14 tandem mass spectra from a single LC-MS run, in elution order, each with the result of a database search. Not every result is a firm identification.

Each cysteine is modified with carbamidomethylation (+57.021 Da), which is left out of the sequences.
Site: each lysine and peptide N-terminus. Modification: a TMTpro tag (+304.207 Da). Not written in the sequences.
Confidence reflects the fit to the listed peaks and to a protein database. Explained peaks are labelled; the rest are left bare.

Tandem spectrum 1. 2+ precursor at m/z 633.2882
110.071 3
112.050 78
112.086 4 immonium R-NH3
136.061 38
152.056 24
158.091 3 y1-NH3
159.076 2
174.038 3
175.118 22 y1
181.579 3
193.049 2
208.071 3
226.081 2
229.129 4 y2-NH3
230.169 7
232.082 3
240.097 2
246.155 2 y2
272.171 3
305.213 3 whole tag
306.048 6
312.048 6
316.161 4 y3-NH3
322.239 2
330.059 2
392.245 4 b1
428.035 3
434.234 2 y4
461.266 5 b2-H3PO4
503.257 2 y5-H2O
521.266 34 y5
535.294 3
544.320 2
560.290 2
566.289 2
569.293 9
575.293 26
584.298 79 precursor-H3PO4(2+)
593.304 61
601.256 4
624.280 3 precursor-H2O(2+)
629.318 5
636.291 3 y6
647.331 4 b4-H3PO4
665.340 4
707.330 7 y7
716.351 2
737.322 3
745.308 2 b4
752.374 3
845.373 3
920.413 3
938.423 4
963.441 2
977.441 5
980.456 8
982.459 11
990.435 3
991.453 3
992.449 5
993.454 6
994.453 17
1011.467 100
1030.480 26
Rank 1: SS(ph)ADSTSAR
Probability: 95%

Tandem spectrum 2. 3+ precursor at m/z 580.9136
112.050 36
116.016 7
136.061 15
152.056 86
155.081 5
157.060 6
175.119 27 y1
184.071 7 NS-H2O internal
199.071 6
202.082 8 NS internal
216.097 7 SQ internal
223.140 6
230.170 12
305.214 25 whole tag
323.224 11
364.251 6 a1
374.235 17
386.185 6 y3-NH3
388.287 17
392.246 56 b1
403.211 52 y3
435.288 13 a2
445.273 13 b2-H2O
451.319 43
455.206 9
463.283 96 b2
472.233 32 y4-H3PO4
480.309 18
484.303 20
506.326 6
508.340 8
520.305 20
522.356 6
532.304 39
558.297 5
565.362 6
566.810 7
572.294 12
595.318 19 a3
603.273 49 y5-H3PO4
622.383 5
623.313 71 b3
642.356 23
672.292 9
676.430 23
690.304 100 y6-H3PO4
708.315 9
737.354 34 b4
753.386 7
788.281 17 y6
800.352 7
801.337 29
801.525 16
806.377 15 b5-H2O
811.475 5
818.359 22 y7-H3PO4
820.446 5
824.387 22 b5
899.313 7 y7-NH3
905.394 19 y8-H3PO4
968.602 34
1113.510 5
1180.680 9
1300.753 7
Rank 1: SACNSQSMS(ph)PMR as its M+1 isotope
Probability: 99%

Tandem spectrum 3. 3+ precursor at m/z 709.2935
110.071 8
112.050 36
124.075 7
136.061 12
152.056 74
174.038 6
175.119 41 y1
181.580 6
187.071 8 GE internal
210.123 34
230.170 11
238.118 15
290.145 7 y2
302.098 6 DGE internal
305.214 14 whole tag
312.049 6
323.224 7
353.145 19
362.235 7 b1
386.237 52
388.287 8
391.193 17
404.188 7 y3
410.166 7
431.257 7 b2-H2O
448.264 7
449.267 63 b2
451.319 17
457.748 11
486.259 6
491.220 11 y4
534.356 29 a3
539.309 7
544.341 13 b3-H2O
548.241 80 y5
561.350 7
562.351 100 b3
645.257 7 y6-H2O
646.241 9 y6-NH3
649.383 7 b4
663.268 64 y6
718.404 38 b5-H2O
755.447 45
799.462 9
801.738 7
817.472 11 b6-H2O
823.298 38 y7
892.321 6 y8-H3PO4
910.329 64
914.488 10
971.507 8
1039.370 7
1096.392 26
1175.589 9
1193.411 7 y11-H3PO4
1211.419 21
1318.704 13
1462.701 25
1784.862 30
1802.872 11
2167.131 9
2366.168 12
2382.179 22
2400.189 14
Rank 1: GSISSVDGES(ph)CN(deam)GSNDR
Probability: 90%

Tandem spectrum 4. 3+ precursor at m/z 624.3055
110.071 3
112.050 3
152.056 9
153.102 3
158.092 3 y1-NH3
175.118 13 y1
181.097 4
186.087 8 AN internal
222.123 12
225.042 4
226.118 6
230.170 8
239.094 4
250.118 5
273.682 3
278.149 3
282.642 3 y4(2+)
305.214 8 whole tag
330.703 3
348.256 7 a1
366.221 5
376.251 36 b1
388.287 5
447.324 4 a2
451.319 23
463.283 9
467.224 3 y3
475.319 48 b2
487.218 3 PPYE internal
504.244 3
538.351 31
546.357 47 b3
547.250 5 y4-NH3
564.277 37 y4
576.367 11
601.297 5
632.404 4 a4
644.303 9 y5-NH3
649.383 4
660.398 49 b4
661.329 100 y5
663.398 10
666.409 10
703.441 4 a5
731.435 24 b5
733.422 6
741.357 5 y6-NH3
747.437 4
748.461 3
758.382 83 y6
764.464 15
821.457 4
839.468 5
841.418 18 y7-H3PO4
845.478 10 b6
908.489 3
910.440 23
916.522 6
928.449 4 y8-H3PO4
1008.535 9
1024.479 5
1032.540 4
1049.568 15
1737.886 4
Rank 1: AVANANST(ph)PPPYER
Probability: 95%

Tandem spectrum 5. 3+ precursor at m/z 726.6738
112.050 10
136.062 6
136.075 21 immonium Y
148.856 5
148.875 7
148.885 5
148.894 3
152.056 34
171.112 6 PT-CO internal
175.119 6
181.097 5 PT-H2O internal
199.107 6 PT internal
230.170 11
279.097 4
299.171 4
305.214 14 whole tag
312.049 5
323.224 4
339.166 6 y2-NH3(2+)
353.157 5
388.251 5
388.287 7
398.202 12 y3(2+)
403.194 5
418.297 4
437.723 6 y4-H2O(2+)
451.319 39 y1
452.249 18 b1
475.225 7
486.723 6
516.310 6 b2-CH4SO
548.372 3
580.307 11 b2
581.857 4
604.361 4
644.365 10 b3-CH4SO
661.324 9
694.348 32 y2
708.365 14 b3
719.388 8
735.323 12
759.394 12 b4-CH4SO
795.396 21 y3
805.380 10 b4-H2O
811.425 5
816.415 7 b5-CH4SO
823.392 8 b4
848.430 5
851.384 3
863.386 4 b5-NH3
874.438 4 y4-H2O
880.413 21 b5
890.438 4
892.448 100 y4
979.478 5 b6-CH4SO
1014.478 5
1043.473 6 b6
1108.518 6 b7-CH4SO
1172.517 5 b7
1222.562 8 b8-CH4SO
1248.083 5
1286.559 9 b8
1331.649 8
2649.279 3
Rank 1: M(ox)QQN(deam)GYENPTY(ph)K
Probability: 55%

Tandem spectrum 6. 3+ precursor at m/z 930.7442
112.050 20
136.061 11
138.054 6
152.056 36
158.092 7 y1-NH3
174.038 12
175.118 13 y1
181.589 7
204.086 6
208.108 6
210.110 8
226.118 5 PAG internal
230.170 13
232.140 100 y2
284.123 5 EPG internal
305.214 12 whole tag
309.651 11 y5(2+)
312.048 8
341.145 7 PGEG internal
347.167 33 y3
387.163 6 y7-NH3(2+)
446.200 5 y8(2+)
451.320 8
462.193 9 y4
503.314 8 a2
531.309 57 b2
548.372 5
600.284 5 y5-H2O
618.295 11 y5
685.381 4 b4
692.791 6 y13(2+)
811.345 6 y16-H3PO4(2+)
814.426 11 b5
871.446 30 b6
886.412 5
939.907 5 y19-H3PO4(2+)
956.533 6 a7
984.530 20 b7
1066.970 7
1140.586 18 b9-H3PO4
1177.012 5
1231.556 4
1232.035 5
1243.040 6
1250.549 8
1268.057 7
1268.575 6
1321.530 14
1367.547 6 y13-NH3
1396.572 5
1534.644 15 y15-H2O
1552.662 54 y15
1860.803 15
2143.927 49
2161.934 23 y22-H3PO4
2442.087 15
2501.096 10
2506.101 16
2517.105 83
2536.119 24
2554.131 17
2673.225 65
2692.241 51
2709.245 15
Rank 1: PEPGEGLSS(ph)PAGGSYETGDRDDGR
Probability: 98%

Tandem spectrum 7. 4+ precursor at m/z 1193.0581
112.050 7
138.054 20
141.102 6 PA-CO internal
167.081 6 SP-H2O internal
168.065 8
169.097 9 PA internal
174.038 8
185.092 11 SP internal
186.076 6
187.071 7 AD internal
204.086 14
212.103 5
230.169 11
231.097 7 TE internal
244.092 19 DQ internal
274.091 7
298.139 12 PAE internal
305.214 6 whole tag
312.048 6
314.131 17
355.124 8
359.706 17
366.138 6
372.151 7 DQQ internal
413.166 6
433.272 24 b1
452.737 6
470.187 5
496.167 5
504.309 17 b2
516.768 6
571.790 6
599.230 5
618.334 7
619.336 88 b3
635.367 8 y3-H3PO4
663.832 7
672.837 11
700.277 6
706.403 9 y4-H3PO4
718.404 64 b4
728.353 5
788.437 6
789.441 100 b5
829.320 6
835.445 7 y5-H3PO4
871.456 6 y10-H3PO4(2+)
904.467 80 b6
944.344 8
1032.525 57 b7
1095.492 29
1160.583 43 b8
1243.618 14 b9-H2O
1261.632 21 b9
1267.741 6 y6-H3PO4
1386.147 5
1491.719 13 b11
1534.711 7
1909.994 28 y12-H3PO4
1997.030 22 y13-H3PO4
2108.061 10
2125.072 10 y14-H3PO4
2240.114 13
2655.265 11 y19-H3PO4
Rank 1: QADVADQQTTELPAENGETENQSPASEEEKEAKS(ph)D as its M+1 isotope
Probability: 90%

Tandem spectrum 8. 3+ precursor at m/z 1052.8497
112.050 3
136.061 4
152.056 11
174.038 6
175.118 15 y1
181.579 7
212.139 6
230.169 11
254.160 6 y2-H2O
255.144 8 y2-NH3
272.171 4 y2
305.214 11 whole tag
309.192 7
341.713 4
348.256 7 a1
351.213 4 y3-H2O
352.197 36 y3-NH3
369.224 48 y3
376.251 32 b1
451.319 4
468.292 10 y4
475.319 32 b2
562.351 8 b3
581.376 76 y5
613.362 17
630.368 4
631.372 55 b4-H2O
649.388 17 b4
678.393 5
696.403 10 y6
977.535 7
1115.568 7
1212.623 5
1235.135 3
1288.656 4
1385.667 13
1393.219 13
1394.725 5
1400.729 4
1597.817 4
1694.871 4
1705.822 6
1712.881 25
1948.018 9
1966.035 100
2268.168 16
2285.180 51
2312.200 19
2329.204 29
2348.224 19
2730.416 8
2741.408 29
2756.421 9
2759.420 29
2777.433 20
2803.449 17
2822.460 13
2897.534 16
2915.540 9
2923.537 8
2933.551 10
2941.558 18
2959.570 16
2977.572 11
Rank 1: AVSSPPTSPRPGSAATISSS(ph)AS(ph)N(deam)IVPPR
Probability: 30%
Alternatives: AVSS(ph)PPTS(ph)PRPGSAATISSSASNIVPPR as its M+1 isotope - 25%; AVSSPPT(ph)S(ph)PRPGSAATISSSASNIVPPR as its M+1 isotope - 15%

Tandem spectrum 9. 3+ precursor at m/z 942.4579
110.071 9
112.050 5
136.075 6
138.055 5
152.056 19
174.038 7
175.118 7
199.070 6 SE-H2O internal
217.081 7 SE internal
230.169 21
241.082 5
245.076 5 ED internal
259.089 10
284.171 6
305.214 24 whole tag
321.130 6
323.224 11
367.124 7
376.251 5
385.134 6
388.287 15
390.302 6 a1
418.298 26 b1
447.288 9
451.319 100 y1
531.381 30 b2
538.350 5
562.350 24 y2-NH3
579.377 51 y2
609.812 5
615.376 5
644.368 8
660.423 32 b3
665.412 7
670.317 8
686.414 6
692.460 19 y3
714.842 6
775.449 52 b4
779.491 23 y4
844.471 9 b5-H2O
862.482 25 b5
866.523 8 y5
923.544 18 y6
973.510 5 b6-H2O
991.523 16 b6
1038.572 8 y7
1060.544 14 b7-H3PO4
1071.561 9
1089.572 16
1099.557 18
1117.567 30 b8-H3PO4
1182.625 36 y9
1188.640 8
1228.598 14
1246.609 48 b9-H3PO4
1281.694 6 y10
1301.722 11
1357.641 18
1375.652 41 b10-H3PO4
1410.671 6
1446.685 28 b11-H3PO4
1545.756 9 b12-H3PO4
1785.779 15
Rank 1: LLEDSES(ph)GEEAVGSN(deam)GSSLQK
Probability: 90%

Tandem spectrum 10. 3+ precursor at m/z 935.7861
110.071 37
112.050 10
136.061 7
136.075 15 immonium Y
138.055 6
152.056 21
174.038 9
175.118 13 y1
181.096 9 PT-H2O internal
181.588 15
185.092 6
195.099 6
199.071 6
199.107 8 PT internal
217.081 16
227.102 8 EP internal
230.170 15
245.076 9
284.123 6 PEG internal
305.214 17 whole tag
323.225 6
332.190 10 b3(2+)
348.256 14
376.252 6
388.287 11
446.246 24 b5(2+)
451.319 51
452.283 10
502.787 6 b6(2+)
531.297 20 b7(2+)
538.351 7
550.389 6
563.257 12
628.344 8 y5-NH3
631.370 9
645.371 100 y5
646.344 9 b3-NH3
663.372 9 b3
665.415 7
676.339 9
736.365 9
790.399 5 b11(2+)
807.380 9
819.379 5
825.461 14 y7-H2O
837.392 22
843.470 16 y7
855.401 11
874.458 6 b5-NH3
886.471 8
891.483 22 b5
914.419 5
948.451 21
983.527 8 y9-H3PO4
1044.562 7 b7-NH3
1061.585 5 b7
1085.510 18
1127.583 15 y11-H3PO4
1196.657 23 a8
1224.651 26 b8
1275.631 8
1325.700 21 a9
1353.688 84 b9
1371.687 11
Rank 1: RSDLDLGYEPEGSAS(ph)PTPPYLR as its M+1 isotope
Probability: 90%

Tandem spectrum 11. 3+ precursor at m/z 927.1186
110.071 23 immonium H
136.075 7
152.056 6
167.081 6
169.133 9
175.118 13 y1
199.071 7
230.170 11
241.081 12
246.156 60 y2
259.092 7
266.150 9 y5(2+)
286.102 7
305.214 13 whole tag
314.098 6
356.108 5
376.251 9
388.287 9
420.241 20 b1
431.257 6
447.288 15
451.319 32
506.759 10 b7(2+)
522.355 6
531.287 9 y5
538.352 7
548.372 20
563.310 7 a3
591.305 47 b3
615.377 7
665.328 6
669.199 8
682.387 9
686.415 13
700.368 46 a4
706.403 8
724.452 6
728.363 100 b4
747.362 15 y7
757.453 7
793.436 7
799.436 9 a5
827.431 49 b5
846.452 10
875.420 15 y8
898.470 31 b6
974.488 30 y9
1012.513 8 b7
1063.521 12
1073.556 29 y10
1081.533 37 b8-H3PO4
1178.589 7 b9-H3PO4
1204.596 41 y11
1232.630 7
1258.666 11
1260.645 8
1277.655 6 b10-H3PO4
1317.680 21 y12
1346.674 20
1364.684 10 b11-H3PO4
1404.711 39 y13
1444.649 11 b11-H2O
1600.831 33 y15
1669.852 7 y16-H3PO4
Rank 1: N(deam)GNHVANS(ph)PVSIMVVQSEIGDAR
Probability: 90%

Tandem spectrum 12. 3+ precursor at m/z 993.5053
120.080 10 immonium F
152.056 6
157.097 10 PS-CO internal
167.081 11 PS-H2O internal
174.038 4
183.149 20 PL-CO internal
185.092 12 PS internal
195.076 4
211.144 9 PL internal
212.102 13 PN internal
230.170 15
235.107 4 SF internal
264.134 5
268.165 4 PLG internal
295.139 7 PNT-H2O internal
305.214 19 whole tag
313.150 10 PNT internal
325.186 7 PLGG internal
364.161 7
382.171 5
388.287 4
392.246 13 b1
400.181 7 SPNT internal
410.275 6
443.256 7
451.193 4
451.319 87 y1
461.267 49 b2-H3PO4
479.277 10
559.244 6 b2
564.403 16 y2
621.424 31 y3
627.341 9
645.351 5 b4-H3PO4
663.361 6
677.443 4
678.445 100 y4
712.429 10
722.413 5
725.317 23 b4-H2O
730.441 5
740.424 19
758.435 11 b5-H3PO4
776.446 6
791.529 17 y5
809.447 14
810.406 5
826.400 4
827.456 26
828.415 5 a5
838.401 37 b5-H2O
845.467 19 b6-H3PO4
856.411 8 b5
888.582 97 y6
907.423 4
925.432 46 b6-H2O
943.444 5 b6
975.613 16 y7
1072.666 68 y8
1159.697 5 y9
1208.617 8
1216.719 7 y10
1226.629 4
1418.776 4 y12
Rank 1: SS(ph)PSISPNTSFASDGSPSPLGGIK
Probability: 95%

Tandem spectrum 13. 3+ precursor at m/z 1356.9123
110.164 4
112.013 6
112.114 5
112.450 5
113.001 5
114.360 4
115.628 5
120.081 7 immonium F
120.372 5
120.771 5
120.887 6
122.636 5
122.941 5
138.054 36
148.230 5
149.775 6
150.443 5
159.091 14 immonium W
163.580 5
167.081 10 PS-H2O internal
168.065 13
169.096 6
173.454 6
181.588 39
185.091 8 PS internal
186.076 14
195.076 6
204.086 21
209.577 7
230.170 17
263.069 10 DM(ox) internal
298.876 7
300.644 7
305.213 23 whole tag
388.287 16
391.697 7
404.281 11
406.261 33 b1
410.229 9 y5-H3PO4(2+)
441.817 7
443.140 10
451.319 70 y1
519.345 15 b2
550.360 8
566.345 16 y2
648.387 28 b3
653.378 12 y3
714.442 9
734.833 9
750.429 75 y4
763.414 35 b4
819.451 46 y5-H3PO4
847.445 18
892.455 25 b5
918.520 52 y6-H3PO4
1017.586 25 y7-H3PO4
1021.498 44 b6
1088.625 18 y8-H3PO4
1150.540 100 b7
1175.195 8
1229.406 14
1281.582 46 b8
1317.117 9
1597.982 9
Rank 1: TLEDEEEMWFNTDEDDM(ox)EDGEAVVS(ph)PSDK as its M+2 isotope
Probability: 99%

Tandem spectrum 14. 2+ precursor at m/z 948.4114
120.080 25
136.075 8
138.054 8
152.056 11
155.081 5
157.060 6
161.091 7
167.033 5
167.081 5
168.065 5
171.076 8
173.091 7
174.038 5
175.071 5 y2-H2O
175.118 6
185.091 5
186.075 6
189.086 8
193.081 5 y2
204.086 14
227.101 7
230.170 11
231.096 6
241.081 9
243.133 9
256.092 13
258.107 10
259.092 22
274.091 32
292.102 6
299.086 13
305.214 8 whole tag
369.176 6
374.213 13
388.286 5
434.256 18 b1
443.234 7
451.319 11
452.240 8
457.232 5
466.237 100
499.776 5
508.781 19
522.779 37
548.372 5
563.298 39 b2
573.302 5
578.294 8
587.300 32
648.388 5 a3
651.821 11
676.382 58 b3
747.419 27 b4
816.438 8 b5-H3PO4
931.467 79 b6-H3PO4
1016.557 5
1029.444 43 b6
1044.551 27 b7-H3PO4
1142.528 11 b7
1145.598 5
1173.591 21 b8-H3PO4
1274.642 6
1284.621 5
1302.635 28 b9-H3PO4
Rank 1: EELAS(ph)DLEEMATSS
Probability: 99%

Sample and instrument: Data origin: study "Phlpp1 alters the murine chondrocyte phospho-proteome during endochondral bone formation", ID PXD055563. The sample is from Mus musculus. Experimental condition: material: chondrocytes; extract: phosphopeptide enriched (Fe-NTA); fraction: 01. The protease used was trypsin. MS instrument: Orbitrap Fusion Lumos.